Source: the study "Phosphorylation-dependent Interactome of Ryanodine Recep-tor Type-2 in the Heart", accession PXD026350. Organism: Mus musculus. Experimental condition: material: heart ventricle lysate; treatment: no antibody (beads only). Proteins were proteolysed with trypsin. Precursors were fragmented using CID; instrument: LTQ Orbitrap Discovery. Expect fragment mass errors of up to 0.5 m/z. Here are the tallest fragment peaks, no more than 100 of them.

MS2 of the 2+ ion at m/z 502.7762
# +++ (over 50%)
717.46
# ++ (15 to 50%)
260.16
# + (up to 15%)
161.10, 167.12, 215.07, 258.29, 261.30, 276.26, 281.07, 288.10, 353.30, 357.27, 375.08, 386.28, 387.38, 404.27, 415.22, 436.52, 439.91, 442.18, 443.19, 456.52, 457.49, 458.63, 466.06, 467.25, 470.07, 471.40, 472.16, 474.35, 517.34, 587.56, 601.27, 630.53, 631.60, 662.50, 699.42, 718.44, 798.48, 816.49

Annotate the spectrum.
404.27,y3+ +QEK
517.34,y4+ +L
630.53,y5+ +L
717.46,y6+ +S
816.49,y7+ +V
288.10,b2+ +[Carbamidomethyl]-MV
375.08,b3+ +S
601.27,b5+ +LL
699.42,y6-H2O+
161.10,a1+
260.16,a2+
631.60,y5+ iso1
718.44,y6+ iso1

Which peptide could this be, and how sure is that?
1. [Carbamidomethyl]-MVSLLQEK: 90%

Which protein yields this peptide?
Myosin-6 (Myh6, Q02566), residues 879 to 886; number of other genes with the same peptide: 2.